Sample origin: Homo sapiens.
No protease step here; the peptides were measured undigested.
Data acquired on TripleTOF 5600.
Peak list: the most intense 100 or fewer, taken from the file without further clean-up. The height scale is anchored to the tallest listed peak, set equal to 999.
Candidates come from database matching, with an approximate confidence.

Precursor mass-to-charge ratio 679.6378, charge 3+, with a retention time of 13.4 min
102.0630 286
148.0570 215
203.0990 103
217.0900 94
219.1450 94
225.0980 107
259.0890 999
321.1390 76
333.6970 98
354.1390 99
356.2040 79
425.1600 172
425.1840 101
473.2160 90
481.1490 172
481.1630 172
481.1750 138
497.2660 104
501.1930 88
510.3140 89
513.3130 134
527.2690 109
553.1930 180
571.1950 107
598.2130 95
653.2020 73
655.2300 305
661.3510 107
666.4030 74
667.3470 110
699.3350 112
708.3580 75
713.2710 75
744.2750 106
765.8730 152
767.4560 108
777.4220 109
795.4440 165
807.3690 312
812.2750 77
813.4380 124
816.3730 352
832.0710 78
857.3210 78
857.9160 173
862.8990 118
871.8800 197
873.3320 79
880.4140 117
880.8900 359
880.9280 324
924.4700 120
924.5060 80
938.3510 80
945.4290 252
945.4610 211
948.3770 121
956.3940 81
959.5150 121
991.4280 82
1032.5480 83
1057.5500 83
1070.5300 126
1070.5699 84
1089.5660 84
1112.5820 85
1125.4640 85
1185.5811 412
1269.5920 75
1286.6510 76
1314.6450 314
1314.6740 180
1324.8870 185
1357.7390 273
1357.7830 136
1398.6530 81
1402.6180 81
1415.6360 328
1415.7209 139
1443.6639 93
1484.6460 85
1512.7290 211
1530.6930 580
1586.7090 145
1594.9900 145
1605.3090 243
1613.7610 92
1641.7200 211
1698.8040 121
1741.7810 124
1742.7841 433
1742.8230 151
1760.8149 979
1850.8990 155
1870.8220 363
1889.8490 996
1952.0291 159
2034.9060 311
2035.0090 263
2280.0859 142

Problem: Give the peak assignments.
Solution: 666.4030 is b6, 333.6970 is b6^2, 795.4440 is b7 +E, 1070.5699 is b9 +FQ, 1185.5811 is b10 +D, 1314.6450 is b11 +E, 708.3580 is b12^2 +T, 1530.6930 is b13 +D, 765.8730 is b13^2, 816.3730 is b14^2 +T, 1760.8149 is b15 +E, 880.8900 is b15^2, 1889.8490 is b16 +E, 945.4290 is b16^2, 259.0890 is y2-H2O, 777.4220 is b7-H2O, 924.5060 is b8-H2O, 527.2690 is b9-NH3^2, 1398.6530 is b12-NH3, 699.3350 is b12-H2O^2, 1512.7290 is b13-H2O, 1613.7610 is b14-H2O, 807.3690 is b14-H2O^2, 1742.7841 is b15-H2O, 871.8800 is b15-H2O^2, 1286.6510 is a11

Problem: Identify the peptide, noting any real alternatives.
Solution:
#1 KSLLSHEFQDETDTEEE, 99%

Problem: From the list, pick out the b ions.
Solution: b6, b7, b9, b10, b11, b12, b13, b14, b15 and b16.

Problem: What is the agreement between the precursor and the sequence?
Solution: The deviation from the calculated m/z of 679.6359 is +2.8 ppm.

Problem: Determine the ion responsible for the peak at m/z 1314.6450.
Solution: The annotation at m/z 1314.6450 is b11, which stands for the first 11 residues (KSLLSHEFQDE), charge 1+.